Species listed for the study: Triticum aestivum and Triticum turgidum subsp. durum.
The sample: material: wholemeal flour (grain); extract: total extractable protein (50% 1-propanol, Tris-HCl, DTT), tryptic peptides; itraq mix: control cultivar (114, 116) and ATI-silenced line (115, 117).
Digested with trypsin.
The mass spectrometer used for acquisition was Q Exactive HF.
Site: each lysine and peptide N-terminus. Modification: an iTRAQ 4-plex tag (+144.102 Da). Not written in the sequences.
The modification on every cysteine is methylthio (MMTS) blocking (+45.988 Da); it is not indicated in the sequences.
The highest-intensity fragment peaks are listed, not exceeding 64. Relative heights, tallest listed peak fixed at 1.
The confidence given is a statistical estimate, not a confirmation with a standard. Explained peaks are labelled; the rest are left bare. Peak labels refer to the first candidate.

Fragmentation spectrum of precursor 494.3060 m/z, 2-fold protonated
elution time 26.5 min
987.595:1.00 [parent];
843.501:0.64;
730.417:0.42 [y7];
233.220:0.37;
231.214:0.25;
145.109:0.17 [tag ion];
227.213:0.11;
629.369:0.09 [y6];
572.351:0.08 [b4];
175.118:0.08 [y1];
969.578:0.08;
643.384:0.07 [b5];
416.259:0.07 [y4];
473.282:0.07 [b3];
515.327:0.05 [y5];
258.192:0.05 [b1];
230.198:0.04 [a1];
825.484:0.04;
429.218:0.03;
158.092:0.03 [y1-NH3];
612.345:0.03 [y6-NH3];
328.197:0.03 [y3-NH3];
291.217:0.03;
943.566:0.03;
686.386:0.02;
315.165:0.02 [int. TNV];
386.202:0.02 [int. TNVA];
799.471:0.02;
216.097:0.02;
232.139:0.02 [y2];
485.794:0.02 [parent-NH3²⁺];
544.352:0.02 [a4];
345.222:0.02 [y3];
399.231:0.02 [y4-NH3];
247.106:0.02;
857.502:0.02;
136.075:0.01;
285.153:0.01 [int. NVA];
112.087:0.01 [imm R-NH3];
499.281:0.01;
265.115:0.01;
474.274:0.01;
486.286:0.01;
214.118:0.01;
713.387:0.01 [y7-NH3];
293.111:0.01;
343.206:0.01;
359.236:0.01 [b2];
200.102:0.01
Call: LTNVALGR - 0.99
Monoisotopic mass: 986.5995 Da
Precursor error: -2.0 ppm
Explained intensity: 58%